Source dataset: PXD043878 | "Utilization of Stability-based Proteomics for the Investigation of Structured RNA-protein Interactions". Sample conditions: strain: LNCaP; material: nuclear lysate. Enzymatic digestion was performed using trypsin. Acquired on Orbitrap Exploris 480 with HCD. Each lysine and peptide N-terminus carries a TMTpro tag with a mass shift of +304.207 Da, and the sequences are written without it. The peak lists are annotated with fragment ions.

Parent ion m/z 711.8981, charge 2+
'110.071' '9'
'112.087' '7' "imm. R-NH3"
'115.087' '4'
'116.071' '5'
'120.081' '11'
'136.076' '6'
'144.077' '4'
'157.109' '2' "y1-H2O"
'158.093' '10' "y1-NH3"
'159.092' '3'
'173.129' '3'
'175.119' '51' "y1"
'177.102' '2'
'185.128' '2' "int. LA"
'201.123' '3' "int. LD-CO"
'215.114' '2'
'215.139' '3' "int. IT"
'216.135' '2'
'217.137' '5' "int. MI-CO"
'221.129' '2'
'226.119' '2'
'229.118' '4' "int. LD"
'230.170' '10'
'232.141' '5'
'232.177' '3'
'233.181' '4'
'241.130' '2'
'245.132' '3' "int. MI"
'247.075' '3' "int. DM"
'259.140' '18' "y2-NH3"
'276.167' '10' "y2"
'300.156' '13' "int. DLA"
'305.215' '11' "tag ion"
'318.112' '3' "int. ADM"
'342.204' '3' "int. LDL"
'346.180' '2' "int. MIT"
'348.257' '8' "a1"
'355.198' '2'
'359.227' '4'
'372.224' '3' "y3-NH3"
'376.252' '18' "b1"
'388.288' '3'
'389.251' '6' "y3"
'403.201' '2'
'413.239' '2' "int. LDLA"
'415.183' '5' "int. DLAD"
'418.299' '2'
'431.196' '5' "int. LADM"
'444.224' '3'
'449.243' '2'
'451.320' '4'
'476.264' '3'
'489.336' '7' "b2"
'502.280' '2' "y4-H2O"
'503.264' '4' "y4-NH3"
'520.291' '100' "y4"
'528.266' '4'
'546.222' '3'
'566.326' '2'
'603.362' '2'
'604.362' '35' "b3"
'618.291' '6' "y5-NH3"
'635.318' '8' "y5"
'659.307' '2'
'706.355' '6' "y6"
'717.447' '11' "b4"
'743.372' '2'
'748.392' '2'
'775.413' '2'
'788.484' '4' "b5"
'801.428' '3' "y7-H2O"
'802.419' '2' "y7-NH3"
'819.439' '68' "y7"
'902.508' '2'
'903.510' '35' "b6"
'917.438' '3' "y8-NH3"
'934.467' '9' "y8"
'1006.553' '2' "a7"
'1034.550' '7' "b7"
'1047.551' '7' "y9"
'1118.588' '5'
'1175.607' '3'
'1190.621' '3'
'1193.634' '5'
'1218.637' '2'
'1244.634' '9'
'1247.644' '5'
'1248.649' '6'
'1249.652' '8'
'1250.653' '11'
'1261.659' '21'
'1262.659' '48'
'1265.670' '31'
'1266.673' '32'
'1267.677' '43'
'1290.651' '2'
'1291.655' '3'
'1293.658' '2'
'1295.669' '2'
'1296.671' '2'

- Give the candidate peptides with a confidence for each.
  ALDLADMITR, confident

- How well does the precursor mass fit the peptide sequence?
  Theoretical m/z = 711.9009, thus error = -4.0 ppm.

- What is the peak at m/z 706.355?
  The peak at m/z 706.355 belongs to y6, i.e. the last 6 residues (ADMITR), charge 1+.

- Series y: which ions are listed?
  y1, y2, y3, y4, y5, y6, y7, y8 and y9.

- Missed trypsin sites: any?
  None.